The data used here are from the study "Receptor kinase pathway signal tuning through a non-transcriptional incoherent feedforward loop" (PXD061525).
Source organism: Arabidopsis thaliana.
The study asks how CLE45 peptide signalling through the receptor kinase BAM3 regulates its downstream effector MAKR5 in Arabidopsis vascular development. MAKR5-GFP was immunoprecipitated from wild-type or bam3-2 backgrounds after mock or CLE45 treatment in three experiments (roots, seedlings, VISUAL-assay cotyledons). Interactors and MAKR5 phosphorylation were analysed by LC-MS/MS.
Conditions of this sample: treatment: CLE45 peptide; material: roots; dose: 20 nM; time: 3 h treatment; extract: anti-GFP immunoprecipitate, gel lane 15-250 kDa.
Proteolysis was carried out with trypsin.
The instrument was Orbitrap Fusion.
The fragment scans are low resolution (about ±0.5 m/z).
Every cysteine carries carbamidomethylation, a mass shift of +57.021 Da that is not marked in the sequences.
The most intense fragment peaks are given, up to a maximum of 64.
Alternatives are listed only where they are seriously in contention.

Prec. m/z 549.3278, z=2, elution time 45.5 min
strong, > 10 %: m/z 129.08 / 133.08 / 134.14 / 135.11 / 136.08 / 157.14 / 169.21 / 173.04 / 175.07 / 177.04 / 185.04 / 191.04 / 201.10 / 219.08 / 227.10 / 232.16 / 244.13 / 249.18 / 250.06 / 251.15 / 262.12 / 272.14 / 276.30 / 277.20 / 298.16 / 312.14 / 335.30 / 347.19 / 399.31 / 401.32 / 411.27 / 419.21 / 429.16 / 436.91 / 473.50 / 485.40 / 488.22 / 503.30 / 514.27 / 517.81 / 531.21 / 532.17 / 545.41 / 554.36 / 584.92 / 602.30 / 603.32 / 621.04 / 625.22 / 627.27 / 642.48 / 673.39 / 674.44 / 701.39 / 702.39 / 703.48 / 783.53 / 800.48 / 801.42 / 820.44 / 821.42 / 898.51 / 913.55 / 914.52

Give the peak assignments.
175.07,y1
312.14,y2
554.36,y4
701.39,y5
800.48,y6
913.55,y7
185.04,b2
298.16,b3
157.14,a2 or y1-H2O
702.39,y5 isotope
801.42,y6 isotope
914.52,y7 isotope

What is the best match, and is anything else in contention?
  ALLVFIEHR (secure)

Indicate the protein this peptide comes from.
Lysosomal Pro-X carboxypeptidase (At2g24280, A0A654EVN4), residues 114 to 122; the same sequence is also encoded elsewhere (other genes: 3).

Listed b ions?
b2 and b3.